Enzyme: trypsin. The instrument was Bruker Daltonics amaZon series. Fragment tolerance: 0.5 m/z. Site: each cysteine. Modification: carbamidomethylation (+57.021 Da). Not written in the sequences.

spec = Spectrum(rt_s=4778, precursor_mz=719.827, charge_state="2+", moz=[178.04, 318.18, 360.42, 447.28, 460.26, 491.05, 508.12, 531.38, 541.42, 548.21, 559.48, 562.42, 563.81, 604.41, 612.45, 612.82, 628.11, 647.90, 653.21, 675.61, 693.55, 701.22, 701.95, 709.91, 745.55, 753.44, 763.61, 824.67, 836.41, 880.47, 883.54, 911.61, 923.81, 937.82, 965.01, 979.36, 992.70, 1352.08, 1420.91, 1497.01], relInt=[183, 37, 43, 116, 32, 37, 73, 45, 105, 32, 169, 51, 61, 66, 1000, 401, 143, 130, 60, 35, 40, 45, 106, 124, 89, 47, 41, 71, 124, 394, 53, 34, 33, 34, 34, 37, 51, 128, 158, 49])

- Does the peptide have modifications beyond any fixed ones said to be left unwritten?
  No, nothing to report.

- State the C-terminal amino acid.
  R, that is, arginine.

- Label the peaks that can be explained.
  360.42 → y4
447.28 → y5
460.26 → b5
531.38 → a6
541.42 → b6-18
559.48 → b6
562.42 → y6
563.81 → y11^2
612.45 → y12^2
647.90 → y13^2
745.55 → b8-18
763.61 → b8
880.47 → y9
992.70 → b10
1352.08 → y14

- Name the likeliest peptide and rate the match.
  SGAPFVGFNDSGGAR (99%)

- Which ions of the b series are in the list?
  b5, b6, b8 and b10.

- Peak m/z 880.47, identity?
  The signal at m/z 880.47 corresponds to y9, namely the last 9 residues (GFNDSGGAR), charge 1+.

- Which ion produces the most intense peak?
  m/z 612.45 is assigned as y12^2, that is, the last 12 residues (PFVGFNDSGGAR), charge 2+.